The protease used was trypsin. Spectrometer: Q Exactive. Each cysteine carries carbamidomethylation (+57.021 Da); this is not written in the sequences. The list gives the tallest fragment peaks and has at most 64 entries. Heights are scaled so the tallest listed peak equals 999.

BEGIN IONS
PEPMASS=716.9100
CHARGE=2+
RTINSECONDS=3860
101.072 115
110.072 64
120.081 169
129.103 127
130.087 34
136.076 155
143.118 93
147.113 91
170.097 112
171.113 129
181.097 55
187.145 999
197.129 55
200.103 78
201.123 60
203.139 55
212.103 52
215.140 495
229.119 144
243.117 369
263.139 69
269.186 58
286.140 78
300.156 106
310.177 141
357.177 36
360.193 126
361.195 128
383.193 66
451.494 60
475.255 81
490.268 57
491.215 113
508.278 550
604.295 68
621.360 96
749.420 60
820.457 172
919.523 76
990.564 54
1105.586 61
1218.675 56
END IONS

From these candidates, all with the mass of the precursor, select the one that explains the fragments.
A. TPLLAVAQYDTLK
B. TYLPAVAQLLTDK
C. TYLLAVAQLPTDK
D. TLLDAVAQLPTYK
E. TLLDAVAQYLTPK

D, peptide TLLDAVAQLPTYK. Matching the b and y ions to the spectrum gives 1 for A, 2 for B, 1 for C, 11 for D and 9 for E.

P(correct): 99%
Fragment ions: imm(Q) (101.07), y1-18 (129.10), y1-17 (130.09), imm(Y) (136.08), int AV-28 (143.12), y1 (147.11), int AV (171.11), a2 (187.15), b2-18 (197.13), int AQ (200.10), int LD-28 (201.12), b2 (215.14), int LD (229.12), int DAV (286.14), int LDA (300.16), y2 (310.18), int DAVA (357.18), int LPTY (475.26), y4-18 (490.27), y4 (508.28), y5 (621.36), y6 (749.42), y7 (820.46), y8 (919.52), y9 (990.56), y10 (1105.59), y11 (1218.68)